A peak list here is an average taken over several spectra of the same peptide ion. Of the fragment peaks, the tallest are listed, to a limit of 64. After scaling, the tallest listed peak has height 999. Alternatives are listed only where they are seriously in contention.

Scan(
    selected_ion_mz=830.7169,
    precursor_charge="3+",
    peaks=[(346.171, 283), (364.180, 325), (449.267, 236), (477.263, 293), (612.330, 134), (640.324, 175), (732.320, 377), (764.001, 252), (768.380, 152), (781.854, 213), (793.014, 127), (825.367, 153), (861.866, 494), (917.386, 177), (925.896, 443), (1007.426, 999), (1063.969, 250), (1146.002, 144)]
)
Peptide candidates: {"LSYIYQC(+57.02)VGC(+57.02)DSFHLQC(+57.02)LAR": "90%"}
PTMs: carbamidomethylation on C7, carbamidomethylation on C10 and carbamidomethylation on C17; Elemental formula: C108H164N30O32S3; Calculated mass: 2489.1290 Da; Explained intensity: 94%; Bond coverage: 8 of 19; Stretches of unproven order: G9-R20
Fragment matches:
| m/z | ion |
|---|---|
| 1007.43 | y16++ |
| 861.87 | y14++ |
| 925.90 | y15++ |
| 732.32 | y12++ |
| 364.18 | b3 |
| 477.26 | b4 |
| 346.17 | b3-H2O |
| 764.00 | y18+++ |
| 1063.97 | y17++ |
| 449.27 | a4 |
| 781.85 | y13++ |
| 917.39 | y15-NH3++ |
| 640.32 | b5 |
| 768.38 | b6 |
| 612.33 | a5 |
| 793.01 | y19+++ |

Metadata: Organism: Zea mays. Fragmentation used: CID.